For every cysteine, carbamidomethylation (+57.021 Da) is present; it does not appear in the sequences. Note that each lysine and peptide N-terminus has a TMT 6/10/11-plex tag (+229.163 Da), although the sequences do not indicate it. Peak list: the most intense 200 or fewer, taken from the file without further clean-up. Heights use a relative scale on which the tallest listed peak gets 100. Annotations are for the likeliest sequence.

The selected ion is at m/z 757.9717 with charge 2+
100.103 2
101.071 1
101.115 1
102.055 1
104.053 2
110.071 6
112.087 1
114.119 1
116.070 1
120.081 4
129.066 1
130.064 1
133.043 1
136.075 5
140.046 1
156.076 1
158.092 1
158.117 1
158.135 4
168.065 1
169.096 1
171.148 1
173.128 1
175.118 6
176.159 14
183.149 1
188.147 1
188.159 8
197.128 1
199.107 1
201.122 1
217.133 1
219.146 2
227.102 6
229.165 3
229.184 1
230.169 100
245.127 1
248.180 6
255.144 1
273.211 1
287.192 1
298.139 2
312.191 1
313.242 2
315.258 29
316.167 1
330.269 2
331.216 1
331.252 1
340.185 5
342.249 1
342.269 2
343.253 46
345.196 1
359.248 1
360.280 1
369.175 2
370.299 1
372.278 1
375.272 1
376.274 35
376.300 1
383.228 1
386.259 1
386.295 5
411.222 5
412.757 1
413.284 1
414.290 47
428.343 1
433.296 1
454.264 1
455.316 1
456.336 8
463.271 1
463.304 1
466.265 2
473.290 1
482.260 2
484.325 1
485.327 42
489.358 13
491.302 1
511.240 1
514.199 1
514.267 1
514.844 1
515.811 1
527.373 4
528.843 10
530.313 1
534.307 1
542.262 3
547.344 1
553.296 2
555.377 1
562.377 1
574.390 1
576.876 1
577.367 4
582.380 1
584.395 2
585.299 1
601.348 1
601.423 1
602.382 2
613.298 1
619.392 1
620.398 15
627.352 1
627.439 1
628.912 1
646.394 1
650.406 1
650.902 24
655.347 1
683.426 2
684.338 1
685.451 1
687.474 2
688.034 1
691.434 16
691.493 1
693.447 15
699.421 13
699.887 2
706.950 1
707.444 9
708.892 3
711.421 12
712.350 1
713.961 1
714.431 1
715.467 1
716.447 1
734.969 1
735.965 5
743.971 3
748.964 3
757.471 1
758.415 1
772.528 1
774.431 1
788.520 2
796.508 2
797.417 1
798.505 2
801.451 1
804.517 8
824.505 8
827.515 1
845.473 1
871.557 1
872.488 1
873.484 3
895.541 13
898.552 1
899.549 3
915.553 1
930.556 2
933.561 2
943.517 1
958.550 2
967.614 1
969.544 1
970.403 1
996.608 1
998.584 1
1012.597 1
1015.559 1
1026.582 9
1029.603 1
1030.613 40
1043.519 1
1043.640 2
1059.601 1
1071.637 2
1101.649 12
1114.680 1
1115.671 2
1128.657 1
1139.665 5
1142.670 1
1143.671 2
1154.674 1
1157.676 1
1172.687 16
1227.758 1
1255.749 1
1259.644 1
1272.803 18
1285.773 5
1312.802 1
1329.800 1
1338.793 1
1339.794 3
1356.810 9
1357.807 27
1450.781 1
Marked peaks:
376.274: y1
489.358: y2
620.398: y3
691.434: y4
804.517: y5
933.561: y6
1030.613: y7
515.811: y7++
1101.649: y8
1172.687: y9
343.253: b1
414.290: b2
485.327: b3
582.380: b4
711.421: b5
824.505: b6
895.541: b7
1026.582: b8
1139.665: b9
359.248: y1-NH3
915.553: y6-H2O
1012.597: y7-H2O
1154.674: y9-H2O
315.258: a1
386.295: a2
683.426: a5
796.508: a6
998.584: a8
748.964: precursor-H2O++
169.096: int. AP
199.107: int. PE-CO
227.102: int. PE
298.139: int. APE
316.167: int. IAM
340.185: int. PEI
369.175: int. AAPE
411.222: int. APEI
542.262: int. PEIAM
655.347: int. PEIAMI
102.055: imm E
104.053: imm M
230.169: whole tag
Proposed peptide: IAAPEIAMIK
Match confidence: firm, 99%
Mods: only the fixed ones
Formula: C64[13C]8H125N13[15N]2O17S
Theoretical neutral mass: 1513.9308 Da
Error: -1.3 ppm
Cleavages seen: 9 of 9
Measured neutral mass: 1513.929 Da

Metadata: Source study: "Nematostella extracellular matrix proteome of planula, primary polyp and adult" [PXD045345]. Derived from Nematostella vectensis. Sample details: material: decellularized mesoglea (extracellular matrix). Protein cleavage by trypsin. Recorded on Q Exactive.